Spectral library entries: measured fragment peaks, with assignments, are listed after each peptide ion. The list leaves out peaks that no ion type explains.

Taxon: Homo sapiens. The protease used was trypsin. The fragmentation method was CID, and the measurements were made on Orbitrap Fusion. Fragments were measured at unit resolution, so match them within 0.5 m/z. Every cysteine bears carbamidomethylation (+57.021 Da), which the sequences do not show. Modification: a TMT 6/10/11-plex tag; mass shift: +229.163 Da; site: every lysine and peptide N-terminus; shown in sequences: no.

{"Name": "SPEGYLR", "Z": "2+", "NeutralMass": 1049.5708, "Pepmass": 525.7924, "mass_to_charge": [175.15,289.26,317.27,508.15,509.22,515.48,517.10,543.45,600.26,734.22,763.42,876.28], "i": [0.210,0.116,0.280,0.814,0.110,0.181,1.000,0.418,0.220,0.458,0.560,0.364], "ann": ["y1","a1","b1","y4","y4 iso1","a3","parent-H2O^2","b3","b4","y6","b5","b6"]}
Confidence in the match: 95%

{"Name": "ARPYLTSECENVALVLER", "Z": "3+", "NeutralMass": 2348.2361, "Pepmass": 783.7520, "mass_to_charge": [516.40,574.65,629.39,654.59,700.42,701.45,719.34,775.92,799.40,825.47,861.42,917.39,967.26,1088.34], "i": [0.149,0.468,0.242,0.247,0.699,0.356,0.779,0.726,0.160,0.536,1.000,0.375,0.302,0.132], "ann": ["y4","b8^2","y5","b9^2","y6","y6 iso1","b10^2","b11^2","y7","b12^2","b13^2","b14^2","b15^2","b17^2"]}
Confidence in the match: 99%

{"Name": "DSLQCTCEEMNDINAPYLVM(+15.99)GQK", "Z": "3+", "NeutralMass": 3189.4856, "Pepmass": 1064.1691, "mass_to_charge": [376.24,561.26,590.81,626.35,673.17,708.31,807.28,856.74,920.43,934.40,996.80,1005.89,1180.24,1181.24,1223.25,1251.42,1352.38,1365.56,1825.44], "i": [0.056,0.096,0.165,0.080,0.072,0.128,0.097,0.081,0.106,0.063,0.069,1.000,0.433,0.175,0.078,0.101,0.070,0.107,0.068], "ann": ["y1","y3","y8^2","y9^2","b4","y4","y5","b12^2","y6","b6","b15-H2O^2","b15^2","y8","y8 iso1","b8","y9","b9","y10","b13"]}
Confidence in the match: 99%